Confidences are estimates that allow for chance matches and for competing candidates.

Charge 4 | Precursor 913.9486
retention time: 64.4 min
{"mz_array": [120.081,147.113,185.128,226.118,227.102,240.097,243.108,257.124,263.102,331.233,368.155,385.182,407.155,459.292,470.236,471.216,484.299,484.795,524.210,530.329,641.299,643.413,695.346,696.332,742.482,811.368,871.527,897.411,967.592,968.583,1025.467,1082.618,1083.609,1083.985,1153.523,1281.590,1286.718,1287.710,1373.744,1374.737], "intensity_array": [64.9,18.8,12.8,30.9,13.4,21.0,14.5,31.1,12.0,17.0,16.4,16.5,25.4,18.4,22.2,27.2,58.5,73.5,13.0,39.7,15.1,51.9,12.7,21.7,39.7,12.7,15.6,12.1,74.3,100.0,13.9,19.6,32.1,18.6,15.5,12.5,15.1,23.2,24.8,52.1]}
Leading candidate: LAGNN[Deamidated]PQGGSQQQQQQQQNMLSGFDPQVLAQALK - 0.25; LAGN[Deamidated]NPQGGSQQQQQQQQNMLSGFDPQVLAQALK - 0.25; LAGNNPQGGSQ[Deamidated]QQQQQQQNMLSGFDPQVLAQALK - 0.20; LAGNNPQ[Deamidated]GGSQQQQQQQQNMLSGFDPQVLAQALK - 0.15
Localization is not certain.
Measured neutral mass: 3651.765 Da
Interpreted peaks (first sequence):
y9	967.59
Imm-F	120.08
y9++	484.30
y6	643.41
y5	530.33
y7	742.48
internal QQ	257.12
internal PQ	226.12
b5	471.22
internal SGFD	407.16
y13	1373.74
y12 isotope	1287.71
b7	696.33
y10	1082.62
y1	147.11
y4	459.29
y3	331.23
internal QQQ	385.18
b12	1153.52
y12	1286.72
internal QN	243.11
b11	1025.47
b2	185.13
b13	1281.59
b10	897.41
internal FD	263.10

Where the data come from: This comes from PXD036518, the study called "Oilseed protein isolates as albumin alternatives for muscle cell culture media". The proteins underwent trypsin digestion. For these measurements the instrument was Orbitrap Exploris 480 and fragmentation was done by HCD.